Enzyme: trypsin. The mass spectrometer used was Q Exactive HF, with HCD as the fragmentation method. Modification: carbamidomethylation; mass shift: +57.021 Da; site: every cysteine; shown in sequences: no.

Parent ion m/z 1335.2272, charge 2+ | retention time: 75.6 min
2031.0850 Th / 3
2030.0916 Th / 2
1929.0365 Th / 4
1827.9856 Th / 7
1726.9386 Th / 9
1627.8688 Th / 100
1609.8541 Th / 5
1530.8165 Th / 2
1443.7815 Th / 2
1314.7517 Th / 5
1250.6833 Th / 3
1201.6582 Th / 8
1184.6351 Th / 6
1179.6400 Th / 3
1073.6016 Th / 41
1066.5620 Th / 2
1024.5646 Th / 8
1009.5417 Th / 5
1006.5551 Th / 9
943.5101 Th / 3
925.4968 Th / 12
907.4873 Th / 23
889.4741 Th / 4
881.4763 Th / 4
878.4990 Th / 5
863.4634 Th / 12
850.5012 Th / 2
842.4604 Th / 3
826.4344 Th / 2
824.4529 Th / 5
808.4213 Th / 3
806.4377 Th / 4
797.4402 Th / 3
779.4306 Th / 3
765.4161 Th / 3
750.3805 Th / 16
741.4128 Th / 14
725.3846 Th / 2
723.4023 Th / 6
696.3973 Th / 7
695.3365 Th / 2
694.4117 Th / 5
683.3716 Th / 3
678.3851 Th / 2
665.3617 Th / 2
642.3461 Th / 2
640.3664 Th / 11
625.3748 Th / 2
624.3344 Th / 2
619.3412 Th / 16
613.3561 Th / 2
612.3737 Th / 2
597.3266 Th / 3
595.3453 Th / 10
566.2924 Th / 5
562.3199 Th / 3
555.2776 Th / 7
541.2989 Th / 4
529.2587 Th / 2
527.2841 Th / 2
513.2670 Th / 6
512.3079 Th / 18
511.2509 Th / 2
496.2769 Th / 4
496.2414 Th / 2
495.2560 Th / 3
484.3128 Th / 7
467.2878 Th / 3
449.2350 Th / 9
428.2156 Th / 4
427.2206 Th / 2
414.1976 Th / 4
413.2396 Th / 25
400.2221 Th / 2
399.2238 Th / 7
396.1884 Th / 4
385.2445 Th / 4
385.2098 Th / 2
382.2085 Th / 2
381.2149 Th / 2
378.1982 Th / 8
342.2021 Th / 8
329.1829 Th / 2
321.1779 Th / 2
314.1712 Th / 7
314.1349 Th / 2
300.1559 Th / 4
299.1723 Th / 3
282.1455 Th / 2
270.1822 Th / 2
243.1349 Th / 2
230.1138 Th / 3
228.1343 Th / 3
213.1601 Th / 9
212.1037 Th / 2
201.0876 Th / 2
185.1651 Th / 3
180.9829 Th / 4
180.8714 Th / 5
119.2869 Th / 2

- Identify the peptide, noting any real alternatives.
  VLEAVQTTTVPSEIQPLLMGLAGSSK
Probability: 0.99

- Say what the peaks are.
  y16	1627.8688
y11	1073.6016
b4	413.2396
b5	512.3079
y8	750.3805
y7	619.3412
b7	741.4128
y9	863.4634
b9-H2O	925.4968
b6	640.3664
y17	1726.9386
y5	449.2350
b2	213.1601
b10-H2O	1024.5646
y4	378.1982
y12	1201.6582
b3	342.2021
a5	484.3128
int(LEA)	314.1712
int(PSEIQ)	555.2776
y18	1827.9856
int(TTVP)	399.2238
b7-H2O	723.4023
y12-NH3	1184.6351
y13	1314.7517
b8-H2O	824.4529
y16-H2O	1609.8541
y19	1929.0365
int(EAV)	300.1559
a4	385.2445
int(EAVQ)	428.2156
a2	185.1651
int(VQ)	228.1343
int(QT)	230.1138
b8	842.4604
int(AVQ)	299.1723
y20+i	2031.0850
y6	562.3199
b9	943.5101
int(LE)	243.1349
int(PSEI)	427.2206
int(EA)	201.0876
a6	612.3737
int(TVPS)	385.2098
int(AVQT)	400.2221
y15	1530.8165
int(VQT)	329.1829
y3	321.1779
int(PSE)	314.1349
y20	2030.0916
int(EAV-H2O)	282.1455
int(PLLMGL)	625.3748
y14	1443.7815
int(QT-H2O)	212.1037

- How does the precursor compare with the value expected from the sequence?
  The calculated m/z is 1335.2251, so the error is +1.5 ppm.

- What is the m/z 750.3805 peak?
  mz=750.3805; ion=y8; description=the last 8 residues (MGLAGSSK), charge 1+

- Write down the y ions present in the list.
  y3, y4, y5, y6, y7, y8, y9, y11, y12, y13, y14, y15, y16, y17, y18, y19 and y20.

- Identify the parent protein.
  Aminopeptidase N-like (LOC116293747, A0A6P8HWU7, Actinia tenebrosa), residues 33 to 58.